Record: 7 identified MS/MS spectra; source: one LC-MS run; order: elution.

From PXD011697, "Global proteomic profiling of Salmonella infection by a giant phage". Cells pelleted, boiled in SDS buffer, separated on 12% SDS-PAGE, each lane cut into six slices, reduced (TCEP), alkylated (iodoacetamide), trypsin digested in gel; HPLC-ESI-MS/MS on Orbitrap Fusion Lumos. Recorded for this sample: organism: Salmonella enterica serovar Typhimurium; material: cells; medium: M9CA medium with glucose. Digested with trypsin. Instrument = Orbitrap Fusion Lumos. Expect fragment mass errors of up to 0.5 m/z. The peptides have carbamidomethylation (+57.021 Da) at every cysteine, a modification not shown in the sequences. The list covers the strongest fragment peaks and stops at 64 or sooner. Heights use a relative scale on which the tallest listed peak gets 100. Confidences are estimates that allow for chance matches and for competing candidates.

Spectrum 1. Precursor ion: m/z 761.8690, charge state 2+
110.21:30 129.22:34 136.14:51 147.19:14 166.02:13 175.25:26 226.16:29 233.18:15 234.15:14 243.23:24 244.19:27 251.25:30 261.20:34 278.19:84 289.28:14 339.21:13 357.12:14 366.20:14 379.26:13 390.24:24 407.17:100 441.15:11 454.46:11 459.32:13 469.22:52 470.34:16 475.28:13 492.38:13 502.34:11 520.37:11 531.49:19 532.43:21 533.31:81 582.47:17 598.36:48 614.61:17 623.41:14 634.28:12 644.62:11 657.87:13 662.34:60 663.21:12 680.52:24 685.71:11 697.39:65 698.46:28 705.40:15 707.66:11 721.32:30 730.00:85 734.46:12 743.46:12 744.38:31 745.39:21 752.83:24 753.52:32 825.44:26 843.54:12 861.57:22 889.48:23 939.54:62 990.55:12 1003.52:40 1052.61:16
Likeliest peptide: YNEINKVEPM[Oxidation]NR
Est. probability: 99%
Assignments: b3 407.17, b2 278.19, y4 533.31, y5 662.34, y8 1003.52, b2-NH3 261.20, b6-H2O or y6-NH3 744.38, y1 175.25, precursor-H2O++ 752.83, y11++ 680.52, b3-NH3 390.24, y7 889.48, b7 861.57, y2 289.28, y10++ 623.41, a3 379.26, a4 492.38, a6 734.46, b7-H2O 843.54, b8 990.55, y5 isotope 663.21, b5 634.28, b4-H2O or y8++ 502.34, b4 520.37

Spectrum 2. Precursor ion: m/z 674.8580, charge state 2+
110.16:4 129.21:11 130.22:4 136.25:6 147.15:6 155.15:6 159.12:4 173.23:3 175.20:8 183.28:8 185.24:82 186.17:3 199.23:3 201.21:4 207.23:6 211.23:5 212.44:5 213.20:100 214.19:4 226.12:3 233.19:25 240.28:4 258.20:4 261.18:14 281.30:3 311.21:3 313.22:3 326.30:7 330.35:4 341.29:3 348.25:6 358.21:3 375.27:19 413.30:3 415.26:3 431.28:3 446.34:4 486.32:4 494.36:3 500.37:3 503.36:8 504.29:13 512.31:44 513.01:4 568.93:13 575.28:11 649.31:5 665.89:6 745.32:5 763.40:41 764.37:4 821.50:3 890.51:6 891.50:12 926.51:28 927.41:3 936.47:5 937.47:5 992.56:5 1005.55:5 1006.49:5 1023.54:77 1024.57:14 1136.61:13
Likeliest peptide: VILPYSTAEGGNK
Est. probability: 99%
Assignments: b2 213.20, a2 185.24, y10 1023.54, y10++ 512.31, y8 763.40, y9 926.51, y4 375.27, y10 isotope 1024.57, y2 261.18, y11++ 568.93, y5 504.29, y11 1136.61, y6 575.28, y1-H2O 129.21, b3 326.30, y1 147.15, immonium Y 136.25, precursor-H2O++ 665.89, y10-NH3 1006.49, y8-H2O 745.32, y10-H2O 1005.55, y8 isotope 764.37, y5-H2O 486.32, y4-NH3 358.21, y9 isotope 927.41

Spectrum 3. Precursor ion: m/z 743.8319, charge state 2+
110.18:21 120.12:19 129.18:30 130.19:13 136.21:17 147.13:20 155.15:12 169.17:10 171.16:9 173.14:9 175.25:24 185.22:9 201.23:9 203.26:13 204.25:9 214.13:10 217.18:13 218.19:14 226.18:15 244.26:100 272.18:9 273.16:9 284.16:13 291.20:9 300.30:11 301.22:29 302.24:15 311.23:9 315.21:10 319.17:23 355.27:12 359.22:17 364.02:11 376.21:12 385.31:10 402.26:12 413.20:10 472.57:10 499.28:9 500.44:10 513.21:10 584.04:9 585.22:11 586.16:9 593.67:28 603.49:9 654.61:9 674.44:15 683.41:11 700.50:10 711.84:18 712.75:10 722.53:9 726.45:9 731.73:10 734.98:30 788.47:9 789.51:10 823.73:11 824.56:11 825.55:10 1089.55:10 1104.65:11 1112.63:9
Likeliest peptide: CGTAM[Oxidation]DSYLIDPK
Est. probability: 99%
Assignments: y2 244.26, y1-H2O 129.18, precursor-H2O++ 734.98, b3-H2O 301.22, b3 319.17, y1 147.13, y3 359.22, immonium Y 136.21, y2-H2O 226.18, b2 218.19, a3 291.20

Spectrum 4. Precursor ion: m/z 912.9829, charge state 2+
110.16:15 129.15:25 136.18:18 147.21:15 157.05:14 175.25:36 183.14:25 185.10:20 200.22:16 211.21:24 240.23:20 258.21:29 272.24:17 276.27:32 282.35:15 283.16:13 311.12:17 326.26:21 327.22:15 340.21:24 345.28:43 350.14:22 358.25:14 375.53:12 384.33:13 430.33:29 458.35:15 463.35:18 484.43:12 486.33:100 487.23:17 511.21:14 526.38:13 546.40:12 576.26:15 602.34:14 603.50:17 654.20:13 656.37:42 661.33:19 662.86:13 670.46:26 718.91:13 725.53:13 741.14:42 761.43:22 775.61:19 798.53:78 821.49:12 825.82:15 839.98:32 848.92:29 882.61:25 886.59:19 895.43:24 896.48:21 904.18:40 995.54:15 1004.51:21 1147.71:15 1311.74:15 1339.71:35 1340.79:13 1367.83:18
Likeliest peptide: GATDIGYGLRPTHPLEK
Est. probability: 99%
Assignments: y4 486.33, y14++ 798.53, b4 345.28, y13++ 741.14, precursor-H2O++ 904.18, b13 1339.71, y2 276.27, b16++ or y15-H2O++ 839.98, y2-H2O 258.21, y15++ 848.92, a5 430.33, b13++ 670.46, b2 129.15, b10 1004.51, b15++ 775.61, immonium Y 136.18, y12 1367.83, y4 isotope 487.23, a13 1311.74, y10 1147.71, y1 147.21, immonium H 110.16, b5 458.35, b13 isotope 1340.79, b14++ 718.91, y7 821.49

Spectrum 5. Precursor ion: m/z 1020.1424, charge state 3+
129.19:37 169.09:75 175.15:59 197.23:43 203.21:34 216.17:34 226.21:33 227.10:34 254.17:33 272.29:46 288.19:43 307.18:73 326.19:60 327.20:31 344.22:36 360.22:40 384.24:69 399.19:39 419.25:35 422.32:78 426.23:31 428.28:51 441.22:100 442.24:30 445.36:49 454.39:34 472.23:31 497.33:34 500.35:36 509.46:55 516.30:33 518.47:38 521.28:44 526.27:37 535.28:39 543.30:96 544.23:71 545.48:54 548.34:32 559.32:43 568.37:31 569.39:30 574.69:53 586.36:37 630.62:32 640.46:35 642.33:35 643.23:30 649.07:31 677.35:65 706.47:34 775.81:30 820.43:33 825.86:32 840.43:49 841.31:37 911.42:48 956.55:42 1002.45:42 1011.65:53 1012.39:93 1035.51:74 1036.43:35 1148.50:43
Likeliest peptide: RFDETGNSQIMVEPVEDVTAYGVVDCK
Est. probability: 99%
Assignments: y9 or y18++ 1012.39, y3 422.32, b9 1035.51, y2 307.18, y6 677.35, y7 840.43, y8 911.42, y4 521.28, b10 1148.50, b9++ 518.47, a1 129.19, b11++ 640.46, b3 419.25, b9 isotope 1036.43, b8++ 454.39, b7 820.43, b4 548.34

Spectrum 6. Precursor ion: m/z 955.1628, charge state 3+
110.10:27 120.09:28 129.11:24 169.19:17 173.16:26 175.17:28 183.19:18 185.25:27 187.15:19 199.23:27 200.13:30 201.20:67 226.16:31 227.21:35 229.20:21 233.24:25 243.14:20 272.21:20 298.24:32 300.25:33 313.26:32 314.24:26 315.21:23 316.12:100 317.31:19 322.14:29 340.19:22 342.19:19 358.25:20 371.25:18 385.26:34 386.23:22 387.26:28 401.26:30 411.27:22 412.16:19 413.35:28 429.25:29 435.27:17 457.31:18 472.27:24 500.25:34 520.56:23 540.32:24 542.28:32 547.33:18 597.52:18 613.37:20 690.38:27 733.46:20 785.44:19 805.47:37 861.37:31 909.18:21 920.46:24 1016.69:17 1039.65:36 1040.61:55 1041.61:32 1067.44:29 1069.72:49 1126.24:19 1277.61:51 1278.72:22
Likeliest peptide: AEDIALLPSHPQWQPIFDTYGVLPR
Est. probability: 99%
Assignments: b3 316.12, b2 201.20, y11 1277.61, y18++ 1069.72, y7 805.47, y3 385.26, b5 500.25, a4 401.26, y9 1067.44, b4 429.25, y1 175.17, immonium F 120.09, immonium H 110.10, a2 173.16, y8 920.46, a5 472.27, y11 isotope 1278.72, b4-H2O 411.27, y15++ 909.18, y2 272.21, b6 613.37, y19++ 1126.24

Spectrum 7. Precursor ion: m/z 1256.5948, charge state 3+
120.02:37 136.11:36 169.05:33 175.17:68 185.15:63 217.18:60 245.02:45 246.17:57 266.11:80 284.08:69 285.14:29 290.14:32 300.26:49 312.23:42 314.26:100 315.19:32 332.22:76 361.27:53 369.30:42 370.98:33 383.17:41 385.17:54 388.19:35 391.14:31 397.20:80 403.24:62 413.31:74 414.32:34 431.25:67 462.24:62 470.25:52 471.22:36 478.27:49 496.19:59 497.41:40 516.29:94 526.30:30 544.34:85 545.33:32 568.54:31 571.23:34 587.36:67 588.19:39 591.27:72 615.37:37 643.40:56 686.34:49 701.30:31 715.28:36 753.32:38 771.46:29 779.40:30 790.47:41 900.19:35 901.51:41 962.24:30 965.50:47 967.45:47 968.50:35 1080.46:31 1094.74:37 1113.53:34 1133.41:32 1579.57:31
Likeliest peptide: FPSVLVQELVDYIGQSHYLPGDETLTCDESEAR
Est. probability: 90%
Assignments: b5 544.34, b3 332.22, y5 591.27, y1 175.17, b4 431.25, y4 462.24, a2 217.18, y2 246.17, b6 643.40, y8 967.45, y14++ 790.47, immonium F 120.02, immonium Y 136.11, y8 isotope 968.50, y29+++ 1113.53, b5 isotope 545.33, y20++ 1133.41, y9 1080.46, y14 1579.57, b5-H2O 526.30, b7 771.46